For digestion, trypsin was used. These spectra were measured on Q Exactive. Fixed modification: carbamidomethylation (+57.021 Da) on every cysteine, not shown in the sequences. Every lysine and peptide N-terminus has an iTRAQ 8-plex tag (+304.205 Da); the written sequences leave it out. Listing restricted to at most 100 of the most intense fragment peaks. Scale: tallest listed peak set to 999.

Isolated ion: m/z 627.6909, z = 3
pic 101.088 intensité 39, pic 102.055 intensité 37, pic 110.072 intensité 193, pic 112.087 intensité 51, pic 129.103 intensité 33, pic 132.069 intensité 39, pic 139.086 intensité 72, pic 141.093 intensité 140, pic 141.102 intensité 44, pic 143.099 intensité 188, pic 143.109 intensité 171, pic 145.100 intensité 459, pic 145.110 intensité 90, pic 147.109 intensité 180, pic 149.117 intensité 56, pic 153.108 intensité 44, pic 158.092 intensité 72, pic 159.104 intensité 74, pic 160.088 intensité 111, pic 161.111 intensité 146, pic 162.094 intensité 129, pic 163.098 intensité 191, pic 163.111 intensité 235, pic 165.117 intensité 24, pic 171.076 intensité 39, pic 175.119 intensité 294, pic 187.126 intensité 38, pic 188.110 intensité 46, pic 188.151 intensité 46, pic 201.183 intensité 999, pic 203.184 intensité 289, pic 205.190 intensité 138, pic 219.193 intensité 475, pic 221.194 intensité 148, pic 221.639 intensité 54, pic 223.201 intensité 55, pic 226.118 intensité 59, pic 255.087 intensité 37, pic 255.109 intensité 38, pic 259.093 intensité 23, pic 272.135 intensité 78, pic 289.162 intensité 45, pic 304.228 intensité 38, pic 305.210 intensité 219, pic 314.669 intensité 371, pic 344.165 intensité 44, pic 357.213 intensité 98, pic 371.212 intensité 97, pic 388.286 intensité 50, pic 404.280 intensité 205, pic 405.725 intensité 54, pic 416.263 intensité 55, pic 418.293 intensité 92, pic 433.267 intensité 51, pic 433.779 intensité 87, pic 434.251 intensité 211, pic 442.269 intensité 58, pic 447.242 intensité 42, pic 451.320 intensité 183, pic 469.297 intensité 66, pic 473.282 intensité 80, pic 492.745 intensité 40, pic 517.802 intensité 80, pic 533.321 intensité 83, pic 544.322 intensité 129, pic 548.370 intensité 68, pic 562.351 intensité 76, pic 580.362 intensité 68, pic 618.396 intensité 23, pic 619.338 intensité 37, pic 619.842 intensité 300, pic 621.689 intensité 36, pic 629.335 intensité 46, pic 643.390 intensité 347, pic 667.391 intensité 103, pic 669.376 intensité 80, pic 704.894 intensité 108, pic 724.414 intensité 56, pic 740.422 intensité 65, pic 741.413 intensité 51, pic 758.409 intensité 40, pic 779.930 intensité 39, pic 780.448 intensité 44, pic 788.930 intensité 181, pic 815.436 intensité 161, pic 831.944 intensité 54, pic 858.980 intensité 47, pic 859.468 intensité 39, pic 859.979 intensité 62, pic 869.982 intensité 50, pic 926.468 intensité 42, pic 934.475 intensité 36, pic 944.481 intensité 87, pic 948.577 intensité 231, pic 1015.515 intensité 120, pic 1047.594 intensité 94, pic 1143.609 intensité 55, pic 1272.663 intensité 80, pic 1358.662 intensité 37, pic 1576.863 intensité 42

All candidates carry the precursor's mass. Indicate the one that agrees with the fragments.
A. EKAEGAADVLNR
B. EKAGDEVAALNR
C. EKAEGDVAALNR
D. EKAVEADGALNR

Answer: C (EKAEGDVAALNR).

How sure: secure, 99%
Labelled peaks: 102.055 imm E; 112.087 imm R-NH3; 158.092 y1-NH3+; 175.119 y1+; 272.135 y2-NH3+; 289.162 y2+; 305.210 cleaved tag; 433.779 b2++; 434.251 b1+; 469.297 b3++; 473.282 y4+; 544.322 y5+; 619.842 b6++; 621.689 prec-H2O+++; 643.390 y6+; 669.376 b7++; 704.894 b8++; 724.414 y11++; 740.422 b9++; 758.409 y7+; 815.436 y8+; 926.468 y9-H2O+; 944.481 y9+; 1015.515 y10+